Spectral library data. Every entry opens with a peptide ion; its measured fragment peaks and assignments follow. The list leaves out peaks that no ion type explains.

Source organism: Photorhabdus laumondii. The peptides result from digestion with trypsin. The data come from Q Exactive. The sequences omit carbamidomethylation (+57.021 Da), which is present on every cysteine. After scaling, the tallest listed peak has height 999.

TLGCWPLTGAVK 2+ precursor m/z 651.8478
(129.103 m/z, 64) [y1-18]
(133.043 m/z, 66) [Imm-C(cam)]
(147.113 m/z, 80) [y1]
(159.092 m/z, 127) [Imm-W]
(187.144 m/z, 999) [a2]
(190.064 m/z, 36) [GC-28 internal]
(215.139 m/z, 282) [b2]
(218.059 m/z, 116) [GC internal]
(272.160 m/z, 77) [b3]
(329.182 m/z, 33) [TGAV internal]
(331.142 m/z, 33) [LGC internal]
(374.243 m/z, 47) [y4]
(404.197 m/z, 37) [a4]
(432.191 m/z, 36) [b4]
(440.252 m/z, 75) [PLTGA internal]
(475.287 m/z, 98) [y5]
(539.318 m/z, 55) [PLTGAV internal]
(685.425 m/z, 661) [y7]
(871.503 m/z, 241) [y8]
(1031.525 m/z, 53) [y9]
(1088.557 m/z, 363) [y10]
Match confidence: 99%

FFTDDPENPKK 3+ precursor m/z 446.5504
(102.055 m/z, 61) [Imm-E]
(120.081 m/z, 999) [Imm-F]
(129.103 m/z, 101) [y1-18]
(130.087 m/z, 48) [y1-17]
(147.113 m/z, 124) [y1]
(189.087 m/z, 60) [TD-28 internal]
(213.088 m/z, 35) [DP internal]
(217.082 m/z, 99) [TD internal]
(221.128 m/z, 51) [FT-28 internal]
(226.155 m/z, 86) [PK internal]
(227.102 m/z, 21) [PE internal]
(249.124 m/z, 27) [FT internal]
(267.149 m/z, 238) [a2]
(275.208 m/z, 25) [y2]
(295.145 m/z, 53) [b2]
(332.109 m/z, 77) [TDD internal]
(341.146 m/z, 31) [PEN internal]
(356.703 m/z, 141) [y6^2]
(372.261 m/z, 100) [y3]
(414.216 m/z, 28) [y7^2]
(469.280 m/z, 17) [y4-17]
(471.730 m/z, 17) [y8^2]
(479.178 m/z, 19) [FTDD internal]
(486.303 m/z, 51) [y4]
(522.254 m/z, 42) [y9^2]
(608.236 m/z, 17) [b5-18]
(615.341 m/z, 35) [y5]
(626.246 m/z, 16) [b5]
(712.399 m/z, 214) [y6]
(827.427 m/z, 78) [y7]
(942.454 m/z, 61) [y8]
Match confidence: 99%

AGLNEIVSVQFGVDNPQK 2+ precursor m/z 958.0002
(147.113 m/z, 52) [y1]
(226.083 m/z, 50) [NE-18 internal]
(226.118 m/z, 86) [PQ internal]
(228.135 m/z, 103) [LN internal]
(242.150 m/z, 103) [b3]
(244.093 m/z, 266) [NE internal]
(275.172 m/z, 55) [y2]
(285.156 m/z, 68) [GLN internal]
(339.167 m/z, 91) [b4-17]
(356.193 m/z, 131) [b4]
(357.177 m/z, 310) [LNE internal]
(372.224 m/z, 402) [y3]
(414.198 m/z, 87) [GLNE internal]
(457.241 m/z, 96) [a5]
(467.225 m/z, 96) [b5-18]
(468.208 m/z, 286) [b5-17]
(485.236 m/z, 457) [b5]
(486.271 m/z, 350) [y4]
(570.326 m/z, 162) [a6]
(580.309 m/z, 60) [b6-18]
(581.294 m/z, 184) [b6-17]
(598.319 m/z, 213) [b6]
(601.295 m/z, 221) [y5]
(680.365 m/z, 98) [b7-17]
(697.389 m/z, 113) [b7]
(700.366 m/z, 62) [y6]
(757.384 m/z, 362) [y7]
(766.409 m/z, 88) [b8-18]
(887.428 m/z, 55) [y8-17]
(904.453 m/z, 358) [y8]
(1014.503 m/z, 78) [y9-18]
(1015.488 m/z, 291) [y9-17]
(1032.512 m/z, 338) [y9]
(1131.580 m/z, 257) [y10]
(1201.588 m/z, 53) [y11-17]
(1218.613 m/z, 999) [y11]
(1300.664 m/z, 64) [y12-17]
(1317.682 m/z, 833) [y12]
(1430.766 m/z, 266) [y13]
(1559.812 m/z, 74) [y14]
Match confidence: 99%